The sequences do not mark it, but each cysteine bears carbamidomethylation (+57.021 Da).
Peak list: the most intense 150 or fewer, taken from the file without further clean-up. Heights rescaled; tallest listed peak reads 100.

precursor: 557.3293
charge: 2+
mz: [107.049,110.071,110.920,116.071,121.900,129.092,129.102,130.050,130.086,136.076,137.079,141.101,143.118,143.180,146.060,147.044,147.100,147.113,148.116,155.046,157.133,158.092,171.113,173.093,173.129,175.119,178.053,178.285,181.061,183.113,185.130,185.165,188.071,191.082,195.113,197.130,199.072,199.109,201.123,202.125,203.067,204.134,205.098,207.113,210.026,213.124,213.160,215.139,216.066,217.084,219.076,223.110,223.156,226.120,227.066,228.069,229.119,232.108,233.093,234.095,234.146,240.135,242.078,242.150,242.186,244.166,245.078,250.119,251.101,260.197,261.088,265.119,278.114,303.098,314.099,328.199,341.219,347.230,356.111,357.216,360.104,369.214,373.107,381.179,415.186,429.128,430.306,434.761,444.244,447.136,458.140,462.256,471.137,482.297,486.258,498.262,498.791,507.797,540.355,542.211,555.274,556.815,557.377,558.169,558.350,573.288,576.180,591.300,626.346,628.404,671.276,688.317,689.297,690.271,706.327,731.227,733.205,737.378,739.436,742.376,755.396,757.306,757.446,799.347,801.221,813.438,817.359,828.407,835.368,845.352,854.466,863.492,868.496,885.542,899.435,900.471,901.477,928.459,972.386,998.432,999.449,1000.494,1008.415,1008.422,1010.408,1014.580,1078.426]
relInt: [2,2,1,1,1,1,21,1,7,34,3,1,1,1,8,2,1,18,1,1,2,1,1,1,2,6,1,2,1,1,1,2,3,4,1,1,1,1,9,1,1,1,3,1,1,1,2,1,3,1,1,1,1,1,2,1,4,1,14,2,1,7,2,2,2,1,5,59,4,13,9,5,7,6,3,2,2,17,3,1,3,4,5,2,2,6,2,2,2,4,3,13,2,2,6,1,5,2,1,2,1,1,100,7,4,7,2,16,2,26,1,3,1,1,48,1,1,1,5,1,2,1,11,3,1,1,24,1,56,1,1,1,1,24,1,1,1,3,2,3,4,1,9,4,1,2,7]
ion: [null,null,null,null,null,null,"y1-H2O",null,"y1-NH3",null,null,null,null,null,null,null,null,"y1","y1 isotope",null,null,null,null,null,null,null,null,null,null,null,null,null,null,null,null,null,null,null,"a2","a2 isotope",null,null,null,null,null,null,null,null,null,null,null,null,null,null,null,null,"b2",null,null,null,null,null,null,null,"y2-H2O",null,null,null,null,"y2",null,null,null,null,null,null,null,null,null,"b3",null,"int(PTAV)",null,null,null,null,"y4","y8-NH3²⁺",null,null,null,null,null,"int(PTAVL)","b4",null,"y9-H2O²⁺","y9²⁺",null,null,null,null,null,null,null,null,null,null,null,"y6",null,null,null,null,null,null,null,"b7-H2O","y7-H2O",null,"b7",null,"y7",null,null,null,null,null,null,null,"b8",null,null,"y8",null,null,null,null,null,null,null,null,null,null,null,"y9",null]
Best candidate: VEKEPTAVLK - confident
Modified residues: none
Molecular formula: C50H88N12O16
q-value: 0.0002
Source protein: HEAT repeat-containing protein 1 (Heatr1, G3X9B1)
Protein positions: 1045-1054
Organism: Mus musculus

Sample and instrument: Source species: Mus musculus. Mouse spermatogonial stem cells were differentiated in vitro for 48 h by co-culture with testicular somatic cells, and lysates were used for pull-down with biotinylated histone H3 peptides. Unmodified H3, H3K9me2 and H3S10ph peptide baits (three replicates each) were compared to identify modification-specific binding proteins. The sample: strain: EGFP-SSC cell line; material: spermatogonial stem cell lysate; treatment: H3K9me2 peptide bait; time: 48 h differentiation co-culture; extract: biotin-streptavidin peptide pull-down, on-bead digest. Cleaved with trypsin. MS instrument: Orbitrap Fusion Lumos. Fragment m/z values are singly charged equivalents where a charge could be assigned, and as recorded otherwise.